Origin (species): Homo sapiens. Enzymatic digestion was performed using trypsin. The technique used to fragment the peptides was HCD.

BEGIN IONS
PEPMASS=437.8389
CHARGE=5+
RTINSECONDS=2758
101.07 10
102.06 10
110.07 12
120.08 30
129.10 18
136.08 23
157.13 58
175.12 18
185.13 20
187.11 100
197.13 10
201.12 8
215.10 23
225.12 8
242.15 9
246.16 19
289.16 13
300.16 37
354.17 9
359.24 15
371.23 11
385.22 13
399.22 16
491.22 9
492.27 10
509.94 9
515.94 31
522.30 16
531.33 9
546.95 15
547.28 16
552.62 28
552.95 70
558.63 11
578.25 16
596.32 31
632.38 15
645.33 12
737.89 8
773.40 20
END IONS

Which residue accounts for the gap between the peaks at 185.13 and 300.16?
The match is aspartate (D): gap 115.03, residue mass 115.03.

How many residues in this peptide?
It has 19 residues.

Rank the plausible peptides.
- ALDVIQAGKEYVEHTVKER	99%

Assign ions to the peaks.
m/z 101.07: Q immonium
m/z 102.06: E immonium
m/z 110.07: H immonium
m/z 136.08: Y immonium
m/z 157.13: a2
m/z 175.12: y1
m/z 185.13: b2
m/z 187.11: internal DV-CO
m/z 201.12: internal TV
m/z 215.10: internal DV
m/z 242.15: internal IQ
m/z 300.16: b3
m/z 371.23: a4
m/z 385.22: y6++
m/z 399.22: b4
m/z 515.94: y13+++
m/z 531.33: y4
m/z 558.63: y14+++
m/z 596.32: y15+++
m/z 632.38: y5
m/z 645.33: y10++
m/z 737.89: y12++
m/z 773.40: y13++